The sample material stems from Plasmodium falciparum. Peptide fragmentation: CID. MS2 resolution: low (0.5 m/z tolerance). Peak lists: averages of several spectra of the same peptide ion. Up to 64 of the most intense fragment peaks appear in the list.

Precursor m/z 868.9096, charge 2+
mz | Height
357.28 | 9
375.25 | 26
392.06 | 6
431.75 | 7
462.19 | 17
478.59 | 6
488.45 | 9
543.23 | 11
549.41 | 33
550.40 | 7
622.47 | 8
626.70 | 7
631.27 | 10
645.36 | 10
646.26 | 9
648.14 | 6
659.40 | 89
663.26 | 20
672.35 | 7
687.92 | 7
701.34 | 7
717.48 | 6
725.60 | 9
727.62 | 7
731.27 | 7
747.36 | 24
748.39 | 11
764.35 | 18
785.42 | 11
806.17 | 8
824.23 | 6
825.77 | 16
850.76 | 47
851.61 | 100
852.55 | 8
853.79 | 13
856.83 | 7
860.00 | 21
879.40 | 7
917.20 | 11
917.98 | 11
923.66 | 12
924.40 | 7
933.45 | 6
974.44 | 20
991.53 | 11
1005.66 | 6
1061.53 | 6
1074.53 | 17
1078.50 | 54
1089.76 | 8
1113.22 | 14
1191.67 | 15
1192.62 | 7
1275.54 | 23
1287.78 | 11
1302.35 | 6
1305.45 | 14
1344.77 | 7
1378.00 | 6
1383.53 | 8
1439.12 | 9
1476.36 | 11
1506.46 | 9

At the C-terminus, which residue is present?
Lysine, symbol K.

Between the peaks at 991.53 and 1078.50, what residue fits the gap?
A difference of 86.97 is observed; it matches serine (S), residue mass 87.03.

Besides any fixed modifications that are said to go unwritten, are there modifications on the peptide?
Yes - acetylation on the N-terminus and oxidation on M1.

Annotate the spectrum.
659.40: b5
1078.50: y10
549.41: y5
375.25: y3
747.36: y7-NH3
1275.54: b11
860.00: p-H2O(2+)
663.26: y6
974.44: y9-NH3
764.35: y7
462.19: y4
1074.53: b9
1191.67: y11
1305.45: y12
748.39: y7-NH3+i
991.53: y9
631.27: a5
645.36: y6-H2O
357.28: y3-H2O
550.40: y5+i
1192.62: y11+i
1344.77: b12-H2O
1061.53: y10-NH3

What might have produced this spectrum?
[Acetyl]-M[Oxidation]EINISNITNSSNNK
ID confidence: 0.99

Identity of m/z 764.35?
The peak at m/z 764.35 is y7: the last 7 residues (TNSSNNK), charge 1+.

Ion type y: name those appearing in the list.
y3, y4, y5, y6, y7, y9, y10, y11 and y12.

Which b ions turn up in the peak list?
b5, b9 and b11.